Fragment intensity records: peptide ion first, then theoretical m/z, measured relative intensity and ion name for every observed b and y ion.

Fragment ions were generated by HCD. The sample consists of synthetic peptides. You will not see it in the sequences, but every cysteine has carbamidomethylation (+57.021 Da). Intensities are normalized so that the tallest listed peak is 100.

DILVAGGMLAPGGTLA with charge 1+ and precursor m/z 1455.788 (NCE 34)
203.139[2] = y2+,
229.118[12] = b2+,
342.202[31] = b3+,
441.271[17] = b4+,
512.308[11] = b5+,
515.282[100] = y6+,
569.329[5] = b6+,
586.320[25] = y7+,
626.351[37] = b7+,
757.391[36] = b8+,
870.475[11] = b9+,
941.512[5] = b10+

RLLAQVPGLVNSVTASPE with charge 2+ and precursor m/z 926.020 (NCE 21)
148.060[1] = y1+,
245.113[100] = y2+,
332.145[29] = y3+,
383.277[2] = b3+,
403.182[2] = y4+,
454.314[1] = b4+,
504.230[10] = y5+,
524.337[1] = b10++,
582.372[3] = b5+,
603.298[1] = y6+,
624.875[5] = b12++,
674.409[5] = b13++,
681.441[40] = b6+,
690.330[1] = y7+,
724.933[10] = b14++,
760.451[10] = b15++,
803.967[53] = b16++,
835.515[1] = b8+,
903.442[1] = y9+,
948.599[5] = b9+,
1047.667[7] = b10+,
1161.710[3] = b11+,
1170.600[19] = y12+,
1248.742[2] = b12+,
1269.668[1] = y13+,
1347.811[12] = b13+,
1448.858[4] = b14+,
1519.896[14] = b15+,
1606.927[38] = b16+

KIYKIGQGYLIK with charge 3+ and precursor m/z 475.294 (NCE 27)
147.113[44] = y1+,
242.186[6] = b2+,
260.197[11] = y2+,
373.281[4] = y3+,
405.250[16] = b3+,
446.269[2] = y8++,
510.316[24] = y9++,
526.300[16] = b9++,
533.345[8] = b4+,
582.842[24] = b10++,
591.848[100] = y10++,
593.366[18] = y5+,
639.384[7] = b11++,
646.429[5] = b5+,
648.390[92] = y11++,
721.424[7] = y6+,
778.446[50] = y7+,
891.530[35] = y8+,
1019.625[11] = y9+,
1051.594[6] = b9+,
1164.678[11] = b10+

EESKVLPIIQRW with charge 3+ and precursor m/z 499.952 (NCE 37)
205.097[3] = y1+,
259.092[2] = b2+,
301.674[1] = y4++,
346.124[2] = b3+,
361.198[7] = y2+,
406.742[5] = y6++,
474.219[2] = b4+,
489.257[45] = y3+,
573.288[6] = b5+,
602.341[100] = y4+,
686.372[7] = b6+,
715.425[31] = y5+,
783.425[3] = b7+,
812.478[40] = y6+,
896.509[3] = b8+,
925.562[4] = y7+,
1024.630[2] = y8+

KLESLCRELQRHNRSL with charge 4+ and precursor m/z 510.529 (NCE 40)
110.071[17] = immonium H,
132.102[14] = y1+,
219.134[2] = y2+,
242.186[2] = b2+,
313.672[2] = y5++,
455.752[4] = y7++,
489.278[4] = y4+,
490.257[2] = y11+++,
512.294[5] = y8++,
527.951[4] = y12+++,
556.962[23] = y13+++,
565.305[5] = b9++,
576.815[5] = y9++,
599.976[100] = y14+++,
626.337[12] = y5+,
637.671[86] = y15+++

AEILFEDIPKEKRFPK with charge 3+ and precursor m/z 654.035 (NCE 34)
147.113[3] = y1+,
201.087[100] = b2+,
244.166[10] = y2+,
314.171[38] = b3+,
391.234[4] = y3+,
402.740[1] = y6++,
427.255[4] = b4+,
466.787[3] = y7++,
515.314[60] = y8++,
547.335[8] = y4+,
571.856[27] = y9++,
629.369[16] = y10++,
675.430[15] = y5+,
693.891[27] = y11++,
703.366[7] = b6+,
767.425[86] = y12++,
804.473[11] = y6+,
823.967[58] = y13++,
880.509[27] = y14++,
932.568[7] = y7+,
945.030[2] = y15++,
1029.620[82] = y8+,
1142.704[7] = y9+,
1257.731[7] = y10+,
1386.774[4] = y11+,
1533.842[1] = y12+

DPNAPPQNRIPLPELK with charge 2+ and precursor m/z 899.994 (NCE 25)
147.113[1] = y1+,
213.087[1] = b2+,
260.197[4] = y2+,
327.130[3] = b3+,
398.167[8] = b4+,
486.292[12] = y4+,
495.220[1] = b5+,
552.283[1] = b10++,
599.376[1] = y5+,
600.810[1] = b11++,
652.888[1] = y11++,
657.352[1] = b12++,
696.429[6] = y6+,
701.414[19] = y12++,
705.878[1] = b13++,
720.331[1] = b7+,
736.933[5] = y13++,
770.399[3] = b14++,
793.954[5] = y14++,
809.513[1] = y7+,
826.941[3] = b15++,
842.481[100] = y15++,
965.614[1] = y8+,
990.475[1] = b9+,
1079.657[1] = y9+,
1103.559[4] = b10+,
1304.769[1] = y11+,
1313.696[4] = b12+,
1401.821[3] = y12+

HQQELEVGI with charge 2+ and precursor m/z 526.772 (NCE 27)
132.102[26] = y1+,
189.123[54] = y2+,
262.117[2] = b4++,
266.125[7] = b2+,
288.192[14] = y3+,
318.659[5] = b5++,
383.180[7] = b6++,
394.183[4] = b3+,
417.234[1] = y4+,
432.714[2] = b7++,
523.226[17] = b4+,
636.310[21] = b5+,
765.353[100] = b6+,
864.421[42] = b7+,
921.442[23] = b8+

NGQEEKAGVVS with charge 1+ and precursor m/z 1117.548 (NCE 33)
172.072[14] = b2+,
300.130[54] = b3+,
429.173[62] = b4+,
558.215[38] = b5+,
560.340[41] = y6+,
686.310[30] = b6+,
689.383[16] = y7+,
757.348[100] = b7+,
814.369[50] = b8+,
818.425[12] = y8+,
913.437[72] = b9+,
1012.506[33] = b10+

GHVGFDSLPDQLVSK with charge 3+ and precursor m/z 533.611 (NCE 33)
147.113[25] = y1+,
195.088[18] = b2+,
234.145[16] = y2+,
294.156[17] = b3+,
307.140[2] = b6++,
333.213[8] = y3+,
350.656[8] = b7++,
351.178[6] = b4+,
393.721[100] = y7++,
407.198[2] = b8++,
446.297[6] = y4+,
450.263[2] = y8++,
498.246[10] = b5+,
574.356[13] = y5+,
613.273[14] = b6+,
653.338[3] = y12++,
689.383[17] = y6+,
700.305[59] = b7+,
786.436[91] = y7+,
813.389[13] = b8+

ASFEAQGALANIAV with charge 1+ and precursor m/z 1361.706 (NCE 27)
306.145[2] = b3+,
416.250[3] = y4+,
435.187[16] = b4+,
506.225[17] = b5+,
634.283[34] = b6+,
691.305[28] = b7+,
762.342[77] = b8+,
856.489[8] = y9+,
875.426[68] = b9+,
946.463[57] = b10+,
1060.506[40] = b11+,
1173.590[100] = b12+,
1244.627[13] = b13+